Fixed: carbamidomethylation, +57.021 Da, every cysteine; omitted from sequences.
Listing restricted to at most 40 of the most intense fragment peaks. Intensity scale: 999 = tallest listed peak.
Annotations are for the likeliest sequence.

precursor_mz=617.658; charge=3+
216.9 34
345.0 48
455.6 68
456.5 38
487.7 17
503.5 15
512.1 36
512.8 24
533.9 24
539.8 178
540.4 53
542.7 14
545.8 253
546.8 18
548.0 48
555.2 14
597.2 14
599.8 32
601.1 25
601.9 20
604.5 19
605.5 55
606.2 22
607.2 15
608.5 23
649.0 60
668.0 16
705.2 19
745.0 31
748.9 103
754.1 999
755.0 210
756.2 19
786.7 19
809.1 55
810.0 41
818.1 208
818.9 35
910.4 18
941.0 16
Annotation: 455.6 -> y8²⁺ | 548.0 -> y10²⁺ +AL | 605.5 -> y11²⁺ +D | 649.0 -> y12²⁺ +S | 754.1 -> y14²⁺ +PL | 818.1 -> y15²⁺ +Q | 545.8 -> y15³⁺ | 216.9 -> b2 +SE | 345.0 -> b3 +Q | 745.0 -> y14-H2O²⁺ | 809.1 -> y15-H2O²⁺ | 539.8 -> y15-H2O³⁺ or y10-NH3²⁺
Best candidate: SEQPLSDALPHTTVISR - 0.99
PTMs: none | Calculated mass: 1849.9534 Da | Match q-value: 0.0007 | Residues whose order the peaks leave open: S1-E2, P4-L5, A8-L9, P10-R17

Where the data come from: Digested with trypsin. Which instrument? LTQ Orbitrap. Expect fragment mass errors of up to 0.5 m/z.